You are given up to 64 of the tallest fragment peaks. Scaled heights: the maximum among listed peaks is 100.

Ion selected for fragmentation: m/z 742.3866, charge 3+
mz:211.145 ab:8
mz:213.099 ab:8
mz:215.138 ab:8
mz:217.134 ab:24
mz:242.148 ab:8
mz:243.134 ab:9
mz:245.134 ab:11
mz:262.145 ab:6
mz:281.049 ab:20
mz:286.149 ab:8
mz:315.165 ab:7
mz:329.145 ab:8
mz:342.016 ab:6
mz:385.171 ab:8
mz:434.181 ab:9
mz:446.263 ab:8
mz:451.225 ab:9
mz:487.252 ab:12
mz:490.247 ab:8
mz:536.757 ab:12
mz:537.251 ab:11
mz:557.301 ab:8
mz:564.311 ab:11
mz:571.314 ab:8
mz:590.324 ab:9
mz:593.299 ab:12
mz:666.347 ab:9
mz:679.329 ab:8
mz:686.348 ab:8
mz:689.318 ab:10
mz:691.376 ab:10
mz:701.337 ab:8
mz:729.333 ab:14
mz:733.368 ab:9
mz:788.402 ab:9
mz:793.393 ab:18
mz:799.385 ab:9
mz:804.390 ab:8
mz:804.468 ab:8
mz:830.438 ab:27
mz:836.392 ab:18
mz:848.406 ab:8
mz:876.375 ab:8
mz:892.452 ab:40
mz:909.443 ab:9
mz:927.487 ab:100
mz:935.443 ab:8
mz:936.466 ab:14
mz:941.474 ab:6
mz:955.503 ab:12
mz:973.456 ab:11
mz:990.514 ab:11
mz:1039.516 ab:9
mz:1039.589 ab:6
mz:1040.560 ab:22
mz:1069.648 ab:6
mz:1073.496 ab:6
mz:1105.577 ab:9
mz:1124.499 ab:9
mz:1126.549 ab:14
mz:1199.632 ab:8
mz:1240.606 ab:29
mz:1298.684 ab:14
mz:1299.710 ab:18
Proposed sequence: VPFLESDFHIIPPGTELADK
Confidence: 90%
Modifications: none
Theoretical neutral mass: 2224.1416 Da
Bonds covered: 9 of 19
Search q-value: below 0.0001
Order not fixed by the main ion series: V1-F3, L4-F8, G14-E16, L17-A18, D19-K20
Peak annotations: 927.487 = y9 | 830.438 = y8 | 1040.560 = y10 | 1298.684 = b11 | 536.757 = b9++ | 487.252 = int PFLE | 593.299 = b10++ | 733.368 = y7 | 446.263 = y4 | 385.171 = int PGTE | 935.443 = b8 | 557.301 = y5-H2O | 315.165 = y3-H2O | 941.474 = y17++ | 262.145 = y2

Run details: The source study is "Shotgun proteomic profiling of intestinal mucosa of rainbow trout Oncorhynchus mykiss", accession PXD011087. The sample was taken from Oncorhynchus mykiss. The sample: material: posterior intestinal mucosa; treatment: Yersinia ruckeri biotype 2 (A7959-11) bath exposure; time: 3 days post exposure; extract: FASP tryptic digest. enzyme=trypsin. Spectra were acquired on TripleTOF 5600.